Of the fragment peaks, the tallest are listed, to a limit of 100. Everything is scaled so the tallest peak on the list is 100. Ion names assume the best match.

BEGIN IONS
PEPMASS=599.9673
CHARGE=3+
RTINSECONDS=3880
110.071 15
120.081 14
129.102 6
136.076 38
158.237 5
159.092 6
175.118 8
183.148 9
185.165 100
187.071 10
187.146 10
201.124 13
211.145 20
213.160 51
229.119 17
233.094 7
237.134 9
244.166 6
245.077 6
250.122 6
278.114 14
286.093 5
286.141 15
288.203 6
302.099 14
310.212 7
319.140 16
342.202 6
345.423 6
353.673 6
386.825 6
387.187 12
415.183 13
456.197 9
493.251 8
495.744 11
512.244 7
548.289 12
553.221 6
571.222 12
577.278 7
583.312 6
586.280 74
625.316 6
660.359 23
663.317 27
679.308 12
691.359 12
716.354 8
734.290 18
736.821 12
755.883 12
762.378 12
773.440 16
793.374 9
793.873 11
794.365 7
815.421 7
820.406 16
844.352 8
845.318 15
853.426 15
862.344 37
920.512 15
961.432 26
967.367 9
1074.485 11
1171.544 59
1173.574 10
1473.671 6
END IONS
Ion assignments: y2 +HY = 319.140; y3 +H = 456.197; y4 +D = 571.222; y5 +Y = 734.290; y6 +Q = 862.344; y7 +V = 961.432; y8 +L = 1074.485; y9 +P = 1171.544; y9^2 = 586.280; y11^2 +GE = 679.308; y12^2 +D = 736.821; y13^2 +L = 793.374; b2 +VL = 213.160; y4-H2O = 553.221; y6-H2O = 844.352; y6-NH3 = 845.318; y9-H2O^2 = 577.278; a2 = 185.165; PL-CO internal = 183.148; GE internal = 187.071; LD-CO internal = 201.124; PL internal = 211.145; LD internal = 229.119; LDG internal = 286.141; DGE internal = 302.099; PLV internal = 310.212; LLD internal = 342.202; LDGE internal = 415.183; PLVQYD internal = 716.354; imm. H = 110.071; imm. Y = 136.076; y13^2+i = 793.873
Top hit: VLLDGEPLVQYDHHY
How sure: firm, 99%
Calculated mass: 1796.8733 Da | Matched intensity: 64% | Bond coverage: 11 of 14 | Termini: one end was not made by the enzyme

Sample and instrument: Sample organism: Rattus norvegicus. Sample details: material: decellularized polycaprolactone fiber reinforced biotube. The peptides come from proteins digested with trypsin. The instrument was Orbitrap Fusion, and the fragmentation method was HCD.